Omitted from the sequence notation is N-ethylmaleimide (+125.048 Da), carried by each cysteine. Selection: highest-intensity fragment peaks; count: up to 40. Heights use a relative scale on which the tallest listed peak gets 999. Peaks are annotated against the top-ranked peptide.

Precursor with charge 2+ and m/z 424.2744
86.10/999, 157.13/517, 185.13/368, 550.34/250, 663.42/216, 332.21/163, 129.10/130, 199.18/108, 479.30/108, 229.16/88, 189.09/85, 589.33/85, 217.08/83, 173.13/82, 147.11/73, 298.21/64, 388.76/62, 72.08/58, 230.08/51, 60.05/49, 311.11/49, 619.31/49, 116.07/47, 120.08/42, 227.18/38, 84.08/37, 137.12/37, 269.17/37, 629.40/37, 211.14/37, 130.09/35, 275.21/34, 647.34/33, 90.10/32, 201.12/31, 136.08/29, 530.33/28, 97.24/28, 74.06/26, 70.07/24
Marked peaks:
86.10	imm(L/I)
157.13	a2
185.13	b2
550.34	y5
663.42	y6
332.21	y6^2
129.10	y1-H2O
199.18	internal-LI-CO
479.30	y4
147.11	y1
298.21	b3
388.76	y7^2
120.08	imm(F)
227.18	internal-LI
84.08	imm(K-NH3)
130.09	y1-NH3
275.21	y2
Plausible peptides:
#1 ALIAGFKK [0.99]
Mods: none | Intensity explained: 75% | Source protein: GH21176p (Hyccin, Q7K1C5) | Protein positions: 405-412 | Observed mass: 846.534 Da

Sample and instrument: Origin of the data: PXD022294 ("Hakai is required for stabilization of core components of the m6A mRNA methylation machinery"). Sample origin: Drosophila melanogaster. The sample: strain: S2R+; material: cells; silac mix: Hakai knockdown (heavy) vs lacZ control knockdown (light), forward. Enzyme: trypsin. MS/MS on Q Exactive Plus, fragmentation by HCD.